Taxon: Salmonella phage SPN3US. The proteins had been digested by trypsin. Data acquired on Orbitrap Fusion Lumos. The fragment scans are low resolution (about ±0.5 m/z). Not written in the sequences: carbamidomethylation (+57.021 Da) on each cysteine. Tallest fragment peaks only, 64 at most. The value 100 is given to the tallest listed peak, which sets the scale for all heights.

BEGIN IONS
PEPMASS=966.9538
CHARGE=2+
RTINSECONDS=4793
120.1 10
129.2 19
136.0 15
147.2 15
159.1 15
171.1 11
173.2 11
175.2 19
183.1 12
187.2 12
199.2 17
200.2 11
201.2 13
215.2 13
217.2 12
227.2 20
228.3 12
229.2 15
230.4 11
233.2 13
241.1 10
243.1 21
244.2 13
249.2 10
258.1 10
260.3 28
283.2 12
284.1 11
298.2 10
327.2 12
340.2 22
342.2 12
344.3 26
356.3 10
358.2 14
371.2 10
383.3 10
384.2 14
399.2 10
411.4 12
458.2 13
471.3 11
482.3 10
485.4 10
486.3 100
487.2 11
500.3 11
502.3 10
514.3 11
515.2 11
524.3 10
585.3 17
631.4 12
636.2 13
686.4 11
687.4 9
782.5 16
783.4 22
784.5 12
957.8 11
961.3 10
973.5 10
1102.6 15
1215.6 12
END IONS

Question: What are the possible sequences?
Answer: {"NGGDMGWLEESATVPELK": "confident, 99%"}

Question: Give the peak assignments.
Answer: y1-H2O = 129.2 | y1 = 147.2 | imm. W = 159.1 | a3 = 201.2 | b3 = 229.2 | y2 = 260.3 | b4-NH3 = 327.2 | b4 = 344.3 | b5-NH3 = 458.2 | y4 = 486.3 | y4+i = 487.2 | b6-H2O = 514.3 | b6-NH3 = 515.2 | y5 = 585.3 | y6 = 686.4 | precursor-H2O²⁺ = 957.8 | y9 = 973.5 | y10 = 1102.6 | y11 = 1215.6

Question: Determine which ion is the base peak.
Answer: The peak at m/z 486.3 belongs to y4, i.e. the last 4 residues (PELK), charge 1+.

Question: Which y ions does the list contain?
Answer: y1, y2, y4, y5, y6, y9, y10 and y11.

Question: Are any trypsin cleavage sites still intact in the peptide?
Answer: There are none.